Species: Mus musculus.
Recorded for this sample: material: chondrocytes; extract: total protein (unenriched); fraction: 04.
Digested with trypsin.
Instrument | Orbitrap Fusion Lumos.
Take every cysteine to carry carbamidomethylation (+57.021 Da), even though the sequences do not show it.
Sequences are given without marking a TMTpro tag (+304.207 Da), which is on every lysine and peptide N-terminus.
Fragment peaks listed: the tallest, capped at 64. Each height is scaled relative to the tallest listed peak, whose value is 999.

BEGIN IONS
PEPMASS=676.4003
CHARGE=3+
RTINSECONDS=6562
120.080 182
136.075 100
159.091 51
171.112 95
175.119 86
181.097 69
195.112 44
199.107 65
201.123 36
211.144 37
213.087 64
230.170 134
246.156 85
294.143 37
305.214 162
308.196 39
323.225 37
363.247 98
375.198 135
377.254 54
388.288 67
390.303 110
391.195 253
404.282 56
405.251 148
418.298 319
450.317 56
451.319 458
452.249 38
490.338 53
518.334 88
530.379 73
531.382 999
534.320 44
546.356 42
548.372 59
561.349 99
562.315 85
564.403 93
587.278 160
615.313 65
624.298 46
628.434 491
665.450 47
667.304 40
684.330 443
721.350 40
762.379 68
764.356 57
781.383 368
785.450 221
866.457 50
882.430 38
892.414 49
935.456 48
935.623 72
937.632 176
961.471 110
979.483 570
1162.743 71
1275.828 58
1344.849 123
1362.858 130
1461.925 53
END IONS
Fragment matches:
  175.119 y1 +R
  246.156 y2 +A
  375.198 y3 +E
  587.278 y5 +PD
  294.143 y5++
  684.330 y6 +P
  781.383 y7 +P
  391.195 y7++
  882.430 y8 +T
  979.483 y9 +P
  418.298 b1 +I
  531.382 b2 +L
  628.434 b3 +P
  935.623 b6 +PPL
  667.304 y6-NH3
  764.356 y7-NH3
  961.471 y9-H2O
  390.303 a1
  171.112 int. PT-CO
  181.097 int. PT-H2O
  195.112 int. PP
  199.107 int. PT
  211.144 int. LP
  213.087 int. PD
  308.196 int. LPP
  405.251 int. LPPP
  518.334 int. PPPLI
  305.214 tag ion
First choice: ILPPPLIPTPPPDEAR 99%
Chemical formula: C89[13C]7H156N20[15N]2O25; Calculated mass: 2026.1788 Da; Precursor mass error: +0.2 ppm; Cleavages seen: 12 of 15; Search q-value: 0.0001; From protein: Sorting nexin-15 (Snx15, Q91WE1); Observed mass: 2026.179 Da